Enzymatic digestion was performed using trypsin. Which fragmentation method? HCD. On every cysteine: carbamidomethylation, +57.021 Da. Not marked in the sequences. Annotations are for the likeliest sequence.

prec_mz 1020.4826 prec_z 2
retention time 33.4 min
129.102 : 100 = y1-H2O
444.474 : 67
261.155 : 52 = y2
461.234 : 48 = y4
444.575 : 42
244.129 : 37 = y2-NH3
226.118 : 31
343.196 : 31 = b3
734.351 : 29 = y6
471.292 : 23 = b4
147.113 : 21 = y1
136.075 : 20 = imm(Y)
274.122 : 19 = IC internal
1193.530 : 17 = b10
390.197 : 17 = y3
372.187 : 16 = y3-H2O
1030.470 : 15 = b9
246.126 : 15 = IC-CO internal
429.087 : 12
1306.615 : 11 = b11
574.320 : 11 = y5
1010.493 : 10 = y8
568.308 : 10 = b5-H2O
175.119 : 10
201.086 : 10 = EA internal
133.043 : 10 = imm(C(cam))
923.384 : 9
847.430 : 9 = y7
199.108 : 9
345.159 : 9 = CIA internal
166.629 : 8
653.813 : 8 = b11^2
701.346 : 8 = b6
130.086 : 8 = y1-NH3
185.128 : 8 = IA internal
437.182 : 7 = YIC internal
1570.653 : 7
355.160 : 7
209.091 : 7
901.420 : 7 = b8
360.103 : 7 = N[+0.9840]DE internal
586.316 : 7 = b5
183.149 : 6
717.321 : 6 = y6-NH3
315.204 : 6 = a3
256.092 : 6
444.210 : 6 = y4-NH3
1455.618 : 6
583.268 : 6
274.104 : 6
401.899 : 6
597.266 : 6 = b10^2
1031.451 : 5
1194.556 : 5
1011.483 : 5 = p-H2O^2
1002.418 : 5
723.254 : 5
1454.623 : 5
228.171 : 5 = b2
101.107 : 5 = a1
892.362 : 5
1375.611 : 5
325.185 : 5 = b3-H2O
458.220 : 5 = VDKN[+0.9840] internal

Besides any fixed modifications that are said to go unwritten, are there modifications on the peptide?
Yes: deamidation on N5.

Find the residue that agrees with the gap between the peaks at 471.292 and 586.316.
gap=115.024; residue=asparagine (N) with deamidation; residue mass=115.027

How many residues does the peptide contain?
Peptide length = 17 residues.

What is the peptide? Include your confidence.
KVDKN[+0.9840]DEAEYICIAENK (very strong, 99%)

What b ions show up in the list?
b2, b3, b4, b5, b6, b8, b9, b10 and b11.

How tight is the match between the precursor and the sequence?
The m/z should be 1020.4831 in theory, so the error is -0.5 ppm.